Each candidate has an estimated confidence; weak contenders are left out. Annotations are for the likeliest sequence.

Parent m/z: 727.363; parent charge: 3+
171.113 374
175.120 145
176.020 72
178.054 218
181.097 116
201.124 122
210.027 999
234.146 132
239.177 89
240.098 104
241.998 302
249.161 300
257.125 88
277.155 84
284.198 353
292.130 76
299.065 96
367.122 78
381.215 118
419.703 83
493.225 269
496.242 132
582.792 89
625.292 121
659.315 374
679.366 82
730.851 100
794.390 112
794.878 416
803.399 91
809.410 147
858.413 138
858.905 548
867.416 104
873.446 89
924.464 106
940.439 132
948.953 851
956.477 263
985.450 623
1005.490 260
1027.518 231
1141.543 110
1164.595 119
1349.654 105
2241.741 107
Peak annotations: 234.15 y2+ +SK; 381.22 y3+ +F; 496.24 y4+ +D; 625.29 y5+ +E; 809.41 y7+ +AI; 956.48 y8+ +F; 1027.52 y9+ +A; 582.79 y10++ +H; 1349.65 y12+ +GQ; 867.42 y15++ +QQQ; 948.95 y16++ +Y; 1005.49 y17++ +I; 171.11 b2+ +GL; 284.20 b3+ +I; 730.85 y13-NH3++; 794.39 y14-H2O++; 794.88 y14-NH3++; 858.41 y15-H2O++; 858.91 y15-NH3++; 940.44 y16-NH3++; 249.16 int(IY-CO); 257.13 int(QQ); 277.16 int(IY); 292.13 int(YQ)
Likeliest peptide: GLIYQQQGQHAFAIEDFSK (leaning, 70%); else GLIYQQQGQHAFALEDFSK (doubtful, 30%)
The I/L forms fit the peaks equally well.

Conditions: Proteolysis: trypsin. Instrument: Q Exactive.